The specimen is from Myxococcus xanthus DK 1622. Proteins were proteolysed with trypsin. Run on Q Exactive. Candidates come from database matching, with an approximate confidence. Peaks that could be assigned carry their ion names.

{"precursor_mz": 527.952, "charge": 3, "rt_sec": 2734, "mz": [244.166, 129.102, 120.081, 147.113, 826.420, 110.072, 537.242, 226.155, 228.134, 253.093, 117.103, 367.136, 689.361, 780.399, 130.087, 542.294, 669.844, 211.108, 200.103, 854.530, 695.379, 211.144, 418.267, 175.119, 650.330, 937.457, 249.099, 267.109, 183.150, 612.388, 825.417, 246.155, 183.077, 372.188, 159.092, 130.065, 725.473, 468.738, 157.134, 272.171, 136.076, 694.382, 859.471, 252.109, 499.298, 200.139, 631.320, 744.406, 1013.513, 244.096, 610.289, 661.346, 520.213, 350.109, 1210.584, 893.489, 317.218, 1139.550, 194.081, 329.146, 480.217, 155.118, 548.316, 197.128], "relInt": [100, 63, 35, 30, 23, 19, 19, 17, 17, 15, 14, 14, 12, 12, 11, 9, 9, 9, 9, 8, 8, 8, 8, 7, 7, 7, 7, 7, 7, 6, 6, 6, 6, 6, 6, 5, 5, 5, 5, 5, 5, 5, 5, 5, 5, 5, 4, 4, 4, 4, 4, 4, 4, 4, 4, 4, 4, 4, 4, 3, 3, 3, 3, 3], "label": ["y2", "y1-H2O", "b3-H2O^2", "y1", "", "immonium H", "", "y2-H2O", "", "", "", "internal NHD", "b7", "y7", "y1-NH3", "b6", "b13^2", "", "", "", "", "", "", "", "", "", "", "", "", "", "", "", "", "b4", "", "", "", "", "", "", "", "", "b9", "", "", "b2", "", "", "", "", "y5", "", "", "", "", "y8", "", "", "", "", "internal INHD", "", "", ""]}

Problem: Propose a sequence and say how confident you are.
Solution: KAGDLGFLGINHDPK
Certainty: secure
Runners-up: n/a
Likely also present: VQMFETGIK, charge 2, m/z 526.78; its peaks: 228.134 = b2, 317.218 = y3, 418.267 = y4, 694.382 = y6, 825.417 = y7